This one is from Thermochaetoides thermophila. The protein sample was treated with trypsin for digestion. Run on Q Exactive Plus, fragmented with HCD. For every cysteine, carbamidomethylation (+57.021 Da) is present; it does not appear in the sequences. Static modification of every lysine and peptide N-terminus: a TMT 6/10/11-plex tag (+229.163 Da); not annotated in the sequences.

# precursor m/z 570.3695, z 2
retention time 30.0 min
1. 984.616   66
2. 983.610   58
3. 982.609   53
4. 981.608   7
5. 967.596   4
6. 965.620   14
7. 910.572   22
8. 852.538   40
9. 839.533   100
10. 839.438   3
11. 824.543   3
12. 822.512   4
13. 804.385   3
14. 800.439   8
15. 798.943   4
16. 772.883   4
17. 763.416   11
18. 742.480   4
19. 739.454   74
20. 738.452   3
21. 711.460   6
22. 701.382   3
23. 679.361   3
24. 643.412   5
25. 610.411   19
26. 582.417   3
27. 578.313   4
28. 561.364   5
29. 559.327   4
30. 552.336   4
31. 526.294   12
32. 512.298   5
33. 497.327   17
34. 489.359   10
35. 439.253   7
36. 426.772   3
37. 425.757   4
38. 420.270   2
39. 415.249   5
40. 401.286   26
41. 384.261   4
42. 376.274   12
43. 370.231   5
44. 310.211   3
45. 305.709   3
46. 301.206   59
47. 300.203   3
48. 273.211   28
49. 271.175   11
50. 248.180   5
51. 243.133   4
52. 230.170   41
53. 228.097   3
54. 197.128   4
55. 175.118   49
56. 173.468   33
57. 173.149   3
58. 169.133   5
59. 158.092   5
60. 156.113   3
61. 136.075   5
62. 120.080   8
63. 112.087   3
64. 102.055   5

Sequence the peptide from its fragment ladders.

A precursor at m/z 570.3695 with charge 2+ means a neutral mass of 1138.724 Da.

Stepping through the y ions from the C-terminus, beginning from water plus a proton (19.018):
y1 175.118: +156.100 = R
y3 401.286: +226.168 = maybe L/I + L/I
y5 643.412: +242.126 = maybe E + L/I; order not shown
y6 742.480: +99.068 = V
y7 839.533: +97.053 = P
MH+ - last y ion: 300.20 = A with the terminal +229.16

b ions read from the N-terminal end; the starting point is a proton (1.007):
b1 301.206: +300.199 = A with the terminal +229.16
b3 497.327: +196.121 = maybe P + V; order not shown
b4 610.411: +113.084 = L/I
b5 739.454: +129.043 = E
b6 852.538: +113.084 = L/I
b7 965.620: +113.082 = L/I
Interval from the last b ion to the full peptide (MH+ less H2O): 156.10 = R

The match is the peptide APVLELLR. Its calculated mass is 1138.728 Da. These steps cannot tell L from I.

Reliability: 99%
Matched peaks:
839.533: y_7
739.454: b_5
301.206: b_1
175.118: y_1
230.170: intact tag
852.538: b_6
273.211: a_1
401.286: y_3
610.411: b_4
497.327: b_3
965.620: b_7
271.175: y_2-NH3
439.253: PVLE internal
711.460: a_5
561.364: precursor-H2O(2+)
169.133: PV-CO internal
158.092: y_1-NH3
643.412: y_5
102.055: E immonium
552.336: PVLEL internal
822.512: y_7-NH3
384.261: y_3-NH3
197.128: PV internal
243.133: LE internal
742.480: y_6
824.543: a_6
112.087: R-NH3 immonium
310.211: PVL internal
582.417: a_4
420.270: y_7(2+)